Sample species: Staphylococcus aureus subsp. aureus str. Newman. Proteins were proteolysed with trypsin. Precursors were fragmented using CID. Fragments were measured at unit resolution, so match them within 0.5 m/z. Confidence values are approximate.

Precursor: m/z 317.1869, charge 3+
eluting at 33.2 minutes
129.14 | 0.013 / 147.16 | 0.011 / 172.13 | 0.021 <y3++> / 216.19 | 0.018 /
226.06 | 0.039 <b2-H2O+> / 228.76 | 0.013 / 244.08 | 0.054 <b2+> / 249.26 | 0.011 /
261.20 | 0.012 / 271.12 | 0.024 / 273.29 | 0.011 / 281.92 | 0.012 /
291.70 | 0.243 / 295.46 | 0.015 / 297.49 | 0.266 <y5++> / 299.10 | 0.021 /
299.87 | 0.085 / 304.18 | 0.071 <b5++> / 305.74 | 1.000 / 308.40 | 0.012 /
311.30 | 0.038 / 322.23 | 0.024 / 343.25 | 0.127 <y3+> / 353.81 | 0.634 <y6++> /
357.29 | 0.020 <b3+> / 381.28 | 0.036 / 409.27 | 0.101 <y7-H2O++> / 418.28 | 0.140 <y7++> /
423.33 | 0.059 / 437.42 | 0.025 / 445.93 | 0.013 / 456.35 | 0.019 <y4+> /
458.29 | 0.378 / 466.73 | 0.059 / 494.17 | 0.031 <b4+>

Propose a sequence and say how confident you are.
NELHIPVK (prob. 99%)

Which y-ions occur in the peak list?
y3, y4, y5, y6 and y7.

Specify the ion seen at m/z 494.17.
It is b4+ at m/z 494.17: the first 4 residues (NELH), charge 1+.

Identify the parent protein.
Signal recognition particle receptor FtsY (ftsY, A0A0H3KG31), residues 355 to 362.